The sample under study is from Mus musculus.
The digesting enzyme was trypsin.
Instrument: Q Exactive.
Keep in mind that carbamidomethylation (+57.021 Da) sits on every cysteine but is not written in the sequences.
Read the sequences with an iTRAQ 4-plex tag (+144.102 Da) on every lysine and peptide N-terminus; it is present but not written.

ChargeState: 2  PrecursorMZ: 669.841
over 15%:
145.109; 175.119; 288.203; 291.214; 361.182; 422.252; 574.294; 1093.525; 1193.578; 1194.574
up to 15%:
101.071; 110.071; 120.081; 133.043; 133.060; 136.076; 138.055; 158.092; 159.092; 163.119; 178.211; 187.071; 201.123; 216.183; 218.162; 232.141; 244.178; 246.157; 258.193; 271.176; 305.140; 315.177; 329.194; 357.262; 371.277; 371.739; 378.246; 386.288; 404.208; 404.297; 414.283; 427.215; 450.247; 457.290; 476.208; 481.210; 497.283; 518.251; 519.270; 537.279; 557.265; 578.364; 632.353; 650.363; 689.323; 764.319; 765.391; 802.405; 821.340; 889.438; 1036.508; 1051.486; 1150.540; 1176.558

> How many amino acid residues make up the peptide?
11 residues.

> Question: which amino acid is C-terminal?
That is arginine (R).

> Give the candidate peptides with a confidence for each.
TGFSLDNGDLR
Posterior probability: 0.99

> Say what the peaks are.
288.203 [y2+] | 175.119 [y1+] | 574.294 [y5+] | 145.109 [cleaved tag] | 1093.525 [y10+] | 422.252 [a3+] | 218.162 [a1+] | 889.438 [y8+] | 765.391 [b6+] | 246.157 [b1+] | 519.270 [b4-H2O+] | 1051.486 [b9+] | 450.247 [b3+] | 271.176 [y2-NH3+] | 537.279 [b4+] | 158.092 [y1-NH3+] | 689.323 [y6+] | 120.081 [immonium F] | 557.265 [y5-NH3+] | 1036.508 [y9+] | 802.405 [y7+] | 650.363 [b5+] | 201.123 [SL internal] | 632.353 [b5-H2O+]

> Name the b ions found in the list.
b1, b3, b4, b5, b6 and b9.

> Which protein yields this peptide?
NSFL1 cofactor p47 (Nsfl1c, Q9CZ44), residues 189 to 199.

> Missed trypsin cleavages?
No.